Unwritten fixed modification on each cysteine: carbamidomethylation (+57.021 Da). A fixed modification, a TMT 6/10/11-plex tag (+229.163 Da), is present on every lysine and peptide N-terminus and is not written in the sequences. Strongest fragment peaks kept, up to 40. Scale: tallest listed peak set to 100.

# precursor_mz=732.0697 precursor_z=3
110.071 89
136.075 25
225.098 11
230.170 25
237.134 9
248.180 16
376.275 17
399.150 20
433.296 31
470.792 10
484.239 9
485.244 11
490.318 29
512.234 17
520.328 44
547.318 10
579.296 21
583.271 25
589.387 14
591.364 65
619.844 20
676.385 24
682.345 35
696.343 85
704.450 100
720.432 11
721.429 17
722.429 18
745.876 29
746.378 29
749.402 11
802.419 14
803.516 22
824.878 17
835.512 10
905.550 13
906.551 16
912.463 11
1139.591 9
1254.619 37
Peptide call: AYDIGYGGLDHVLASGK 99%
Molecular formula: C94[13C]8H158N22[15N]2O29
Monoisotopic mass: 2193.1836 Da
Precursor mass error: +1.7 ppm
Bonds covered: 11 of 16
Order taken from the database: A1-D3, I4-G5, G7-L9
Fragment annotation: 110.071 is imm H; 136.075 is imm Y; 230.170 is whole tag; 237.134 is internal HV; 376.275 is y(1); 433.296 is y(2); 470.792 is y(7)^2; 520.328 is y(3); 579.296 is b(3); 591.364 is y(4); 696.343 is b(11)^2; 704.450 is y(5); 745.876 is b(12)^2; 746.378 is b(12)^2 isotope; 749.402 is b(5); 802.419 is b(13)^2; 803.516 is y(6); 912.463 is b(6); 1139.591 is b(9); 1254.619 is b(10)

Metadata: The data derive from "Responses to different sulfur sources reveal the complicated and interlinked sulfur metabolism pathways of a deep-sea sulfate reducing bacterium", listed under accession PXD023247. Sample origin: Oceanidesulfovibrio marinus. Sample conditions: run type: fraction series; strain: CS1; material: cells. The proteins were cleaved with trypsin. Peptides were fragmented with HCD and the spectra were recorded on Q Exactive Plus.